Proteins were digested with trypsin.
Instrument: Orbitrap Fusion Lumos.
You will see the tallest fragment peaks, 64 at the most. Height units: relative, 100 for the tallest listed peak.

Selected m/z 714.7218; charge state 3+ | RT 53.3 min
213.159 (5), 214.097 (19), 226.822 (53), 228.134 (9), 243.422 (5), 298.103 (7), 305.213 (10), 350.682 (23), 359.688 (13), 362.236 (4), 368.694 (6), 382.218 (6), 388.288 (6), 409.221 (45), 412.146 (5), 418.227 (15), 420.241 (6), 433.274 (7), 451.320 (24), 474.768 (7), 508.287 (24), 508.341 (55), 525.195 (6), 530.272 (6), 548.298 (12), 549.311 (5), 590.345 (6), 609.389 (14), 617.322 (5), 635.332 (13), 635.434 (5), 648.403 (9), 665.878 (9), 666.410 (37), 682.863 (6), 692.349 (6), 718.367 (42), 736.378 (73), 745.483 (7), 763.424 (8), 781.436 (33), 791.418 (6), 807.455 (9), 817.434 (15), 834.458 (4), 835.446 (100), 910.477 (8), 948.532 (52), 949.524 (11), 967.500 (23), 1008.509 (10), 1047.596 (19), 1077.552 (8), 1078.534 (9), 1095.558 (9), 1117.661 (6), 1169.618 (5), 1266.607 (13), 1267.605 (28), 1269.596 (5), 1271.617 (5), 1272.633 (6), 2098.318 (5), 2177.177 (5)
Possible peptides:
1) [TMTpro]-GADSTVLVQGEN[Deamidated]GTGK[TMTpro] (high)
Modified residues: a TMTpro tag on the N-terminus, deamidation on N12 and a TMTpro tag on K16
Elemental formula: C78[13C]14H154N20[15N]4O33
Calculated mass: 2141.1461 Da
Precursor mass error: -1.2 ppm
Share of listed intensity explained: 61%
Backbone bonds with an ion: 15 of 15
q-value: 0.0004
From protein: Nitrogen fixation specific regulatory protein NifA (nifA, Q6MRD2)
Residues: 237-252
Species: Bdellovibrio bacteriovorus
Stretches of unproven order: none
Annotation: 451.320: y1, 508.341: y2, 609.389: y3, 666.410: y4, 781.436: y5, 910.477: y6, 967.500: y7, 1095.558: y8, 362.236: b1, 433.274: b2, 548.298: b3, 635.332: b4, 736.378: b5, 835.446: b6, 948.532: b7, 1047.596: b8, 648.403: y4-H2O, 763.424: y5-H2O, 382.218: y5-H2O^2, 1077.552: y8-H2O, 1078.534: y8-NH3, 617.322: b4-H2O, 718.367: b5-H2O, 817.434: b6-H2O, 807.455: a6, 213.159: internal VL, 228.134: internal VQ, 305.213: tag ion